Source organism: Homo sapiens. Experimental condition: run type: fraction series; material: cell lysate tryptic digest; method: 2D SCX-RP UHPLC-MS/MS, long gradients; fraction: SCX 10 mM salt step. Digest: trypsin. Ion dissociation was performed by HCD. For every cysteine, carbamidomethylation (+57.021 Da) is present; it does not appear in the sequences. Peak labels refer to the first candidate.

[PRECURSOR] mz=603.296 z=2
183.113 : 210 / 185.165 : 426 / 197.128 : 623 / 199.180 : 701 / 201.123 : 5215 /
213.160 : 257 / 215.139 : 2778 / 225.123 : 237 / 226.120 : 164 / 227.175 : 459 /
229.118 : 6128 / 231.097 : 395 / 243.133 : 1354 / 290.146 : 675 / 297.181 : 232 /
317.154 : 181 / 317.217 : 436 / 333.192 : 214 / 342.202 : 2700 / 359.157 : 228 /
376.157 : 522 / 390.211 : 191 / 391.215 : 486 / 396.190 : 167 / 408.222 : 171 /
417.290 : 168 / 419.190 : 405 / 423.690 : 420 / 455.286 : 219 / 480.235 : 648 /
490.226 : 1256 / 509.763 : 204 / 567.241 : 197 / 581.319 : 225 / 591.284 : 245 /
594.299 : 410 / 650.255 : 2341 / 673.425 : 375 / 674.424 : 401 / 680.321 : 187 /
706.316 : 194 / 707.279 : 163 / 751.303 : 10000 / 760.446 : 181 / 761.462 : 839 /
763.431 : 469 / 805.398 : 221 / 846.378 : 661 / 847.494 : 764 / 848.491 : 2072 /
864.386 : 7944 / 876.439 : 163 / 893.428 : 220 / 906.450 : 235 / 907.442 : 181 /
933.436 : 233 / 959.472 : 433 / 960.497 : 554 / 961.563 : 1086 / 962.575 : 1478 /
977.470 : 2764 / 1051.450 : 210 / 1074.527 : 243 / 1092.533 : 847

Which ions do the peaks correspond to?
y6 (751.303), y7 (864.386), b2 (229.118), a2 (201.123), int LT (215.139), y8 (977.470), b3 (342.202), y5 (650.255), y4 (490.226), int LL-CO (199.180), y2 (290.146), y7-H2O (846.378), y8-H2O++ (480.235), int LT-H2O (197.128), y6++ (376.157), int LL (227.175), y7-H2O++ (423.690), y3 (419.190), b4 (455.286)

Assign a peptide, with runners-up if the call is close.
DLLLTCAQ(+0.98)DR 99%

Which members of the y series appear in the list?
y2, y3, y4, y5, y6, y7 and y8.

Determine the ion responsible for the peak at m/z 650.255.
Peak m/z 650.255 -> y5: the last 5 residues (CAQDR), charge 1+.

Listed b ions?
b2, b3 and b4.